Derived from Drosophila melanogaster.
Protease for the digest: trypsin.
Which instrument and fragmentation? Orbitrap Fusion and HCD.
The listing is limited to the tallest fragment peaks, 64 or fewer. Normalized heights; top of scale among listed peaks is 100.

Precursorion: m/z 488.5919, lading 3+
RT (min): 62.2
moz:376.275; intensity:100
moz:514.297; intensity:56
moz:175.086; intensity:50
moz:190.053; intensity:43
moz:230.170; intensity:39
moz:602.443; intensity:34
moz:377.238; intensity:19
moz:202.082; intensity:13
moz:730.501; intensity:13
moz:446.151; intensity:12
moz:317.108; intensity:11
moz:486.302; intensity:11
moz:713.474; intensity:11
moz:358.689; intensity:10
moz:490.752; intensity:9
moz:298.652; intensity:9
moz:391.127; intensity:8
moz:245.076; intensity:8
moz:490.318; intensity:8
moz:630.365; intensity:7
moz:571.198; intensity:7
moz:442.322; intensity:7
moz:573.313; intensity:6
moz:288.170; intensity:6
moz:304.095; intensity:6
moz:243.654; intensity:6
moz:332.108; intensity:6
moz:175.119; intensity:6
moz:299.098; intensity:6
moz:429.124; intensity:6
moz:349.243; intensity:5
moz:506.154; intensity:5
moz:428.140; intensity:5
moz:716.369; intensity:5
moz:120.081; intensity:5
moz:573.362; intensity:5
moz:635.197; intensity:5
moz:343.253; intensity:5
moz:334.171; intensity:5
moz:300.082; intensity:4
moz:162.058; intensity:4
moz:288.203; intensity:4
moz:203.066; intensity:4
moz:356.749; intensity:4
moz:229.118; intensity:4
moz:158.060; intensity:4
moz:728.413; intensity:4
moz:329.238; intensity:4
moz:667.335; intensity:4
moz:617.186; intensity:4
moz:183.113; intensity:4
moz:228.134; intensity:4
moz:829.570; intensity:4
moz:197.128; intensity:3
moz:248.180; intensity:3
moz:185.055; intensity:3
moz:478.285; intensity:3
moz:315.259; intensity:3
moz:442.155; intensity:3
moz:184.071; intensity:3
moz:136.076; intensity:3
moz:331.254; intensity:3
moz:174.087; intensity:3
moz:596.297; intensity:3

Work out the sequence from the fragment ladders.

The 3+ precursor ion, m/z 488.5919, has neutral mass 1462.754 Da.

From the C-terminus, the y series, with water plus one proton (19.018) as its origin:
y1 376.275: +357.257 = K(+229.16)
y3 602.443: +226.168 = possibly L/I + L/I
y4 730.501: +128.058 = Q
y5 829.570: +99.069 = V
Step from the final y ion to the whole peptide (MH+): 634.19 = a gap of unknown composition

b series from the N-terminal end, starting value H+ (1.007):
b1 190.053: +189.046 = M(+15.99) with the terminal +42.01
b2 304.095: +114.042 = N
b3 391.127: +87.032 = S
b4 506.154: +115.027 = D
b5 635.197: +129.043 = E

Sequence with mass gaps: (+42.01)-M(+15.99)NSDEVQ{226.168}K(+229.16).

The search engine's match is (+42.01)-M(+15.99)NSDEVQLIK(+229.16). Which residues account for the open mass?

The gap of 226.168 is LI, calculated 226.168.
Total: 1462.754 Da calculated, 1462.754 Da from the precursor.

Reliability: high
Peak assignments: 376.275 = y1; 190.053 = b1; 230.170 = whole tag; 602.443 = y3; 730.501 = y4; 446.151 = internal NSDE; 317.108 = internal NSD; 713.474 = y4-NH3; 391.127 = b3; 571.198 = b5-CH4SO; 304.095 = b2; 332.108 = internal SDE; 299.098 = internal NSD-H2O; 506.154 = b4; 635.197 = b5; 162.058 = a1; 617.186 = b5-H2O; 829.570 = y5; 442.155 = b4-CH4SO